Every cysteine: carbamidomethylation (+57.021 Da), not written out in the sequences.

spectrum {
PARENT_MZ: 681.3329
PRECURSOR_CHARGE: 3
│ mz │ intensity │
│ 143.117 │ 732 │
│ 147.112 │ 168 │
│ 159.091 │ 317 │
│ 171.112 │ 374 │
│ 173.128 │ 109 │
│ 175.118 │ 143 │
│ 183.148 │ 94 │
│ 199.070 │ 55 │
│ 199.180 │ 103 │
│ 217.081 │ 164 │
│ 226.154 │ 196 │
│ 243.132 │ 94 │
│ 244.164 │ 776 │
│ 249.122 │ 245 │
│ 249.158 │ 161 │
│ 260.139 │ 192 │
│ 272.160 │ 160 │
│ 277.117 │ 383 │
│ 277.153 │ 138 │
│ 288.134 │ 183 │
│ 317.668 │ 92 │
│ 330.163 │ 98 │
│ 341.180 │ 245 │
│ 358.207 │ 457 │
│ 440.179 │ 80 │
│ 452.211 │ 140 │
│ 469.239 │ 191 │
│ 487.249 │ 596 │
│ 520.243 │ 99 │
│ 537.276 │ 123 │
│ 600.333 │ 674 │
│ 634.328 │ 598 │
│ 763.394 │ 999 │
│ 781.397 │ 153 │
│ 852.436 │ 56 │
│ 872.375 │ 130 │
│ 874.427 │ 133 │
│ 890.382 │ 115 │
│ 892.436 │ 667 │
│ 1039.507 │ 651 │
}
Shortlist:
1) GITWSEDTLFEYLENPK 99%
Mods: none; Elemental formula: C94H136N20O31; Theoretical neutral mass: 2040.9680 Da; Backbone bonds with an ion: 11 of 16; Protein: Mitochondrial cytochrome c (5564878, Q1HRI9); Species: Aedes aegypti; Neutral mass: 2040.977 Da; Residues the ladder does not order: G1-I2, W4-T8
Peak labels:
147.112: y1
244.164: y2
358.207: y3
487.249: y4
600.333: y5
763.394: y6
892.436: y7
1039.507: y8
171.112: b2
272.160: b3
890.382: b8
226.154: y2-H2O
341.180: y3-NH3
469.239: y4-H2O
874.427: y7-H2O
872.375: b8-H2O
143.117: a2
199.070: int. SE-H2O
217.081: int. SE
243.132: int. LE
249.122: int. FE-CO
249.158: int. YL-CO
260.139: int. TW-CO
277.117: int. FE
277.153: int. YL
288.134: int. TW
330.163: int. DTL
440.179: int. FEY
159.091: immonium W

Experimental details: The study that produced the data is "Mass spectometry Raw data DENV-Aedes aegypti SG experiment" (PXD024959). Species listed for the study: Aedes aegypti and Dengue virus. The peptides come from proteins digested with trypsin.